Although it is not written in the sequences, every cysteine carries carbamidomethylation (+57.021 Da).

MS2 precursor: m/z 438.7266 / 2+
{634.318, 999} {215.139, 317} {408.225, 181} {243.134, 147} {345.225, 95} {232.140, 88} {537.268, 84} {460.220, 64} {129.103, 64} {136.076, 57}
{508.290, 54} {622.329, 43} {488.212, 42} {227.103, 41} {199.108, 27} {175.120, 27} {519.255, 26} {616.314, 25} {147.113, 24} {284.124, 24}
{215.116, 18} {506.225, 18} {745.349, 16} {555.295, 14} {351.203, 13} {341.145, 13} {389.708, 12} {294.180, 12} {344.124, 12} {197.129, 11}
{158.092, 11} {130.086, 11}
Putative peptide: IEPEGGFK - 0.99
PTMs: none
Chemical formula: C40H61N9O13
Theoretical neutral mass: 875.4389 Da
Share of listed intensity explained: 80%
Source protein: Myosin-A (MyoA, Q8IDR3)
Taxon: Plasmodium falciparum
Stretches of unproven order: I1-E2
Peak annotations: 147.11: y1; 294.18: y2; 351.20: y3; 408.23: y4; 537.27: y5; 634.32: y6; 243.13: b2; 129.10: y1-H2O; 130.09: y1-NH3; 519.26: y5-H2O; 616.31: y6-H2O; 745.35: y7-H2O; 215.14: a2; 199.11: internal EP-CO; 227.10: internal EP; 284.12: internal PEG; 341.15: internal PEGG; 488.21: internal PEGGF

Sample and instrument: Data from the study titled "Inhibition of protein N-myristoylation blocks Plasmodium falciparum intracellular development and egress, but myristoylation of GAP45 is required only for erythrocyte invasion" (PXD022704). organism=Plasmodium falciparum 3D7. The study tests how inhibiting N-myristoyltransferase with IMP-1002 during schizogony affects protein myristoylation in synchronized blood-stage Plasmodium falciparum. Parasites were metabolically labelled with the myristic acid analogue YnMyr for 11 hours (34 to 45 hours post-invasion) in the presence of IMP-1002 or DMSO. Labelled proteins were click-tagged, enriched on neutravidin and quantified label-free, with 3 biological replicates each injected 3 times. Sample conditions: strain: 3D7; material: schizont-stage parasites (saponin-lysed infected erythrocytes); treatment: vehicle (DMSO); time: 11 hours labelling, 34 to 45 hours post-invasion; medium: RPMI 1640 with Albumax II; extract: YnMyr-labelled proteins, neutravidin enriched. Protease: trypsin. Recorded on Q Exactive.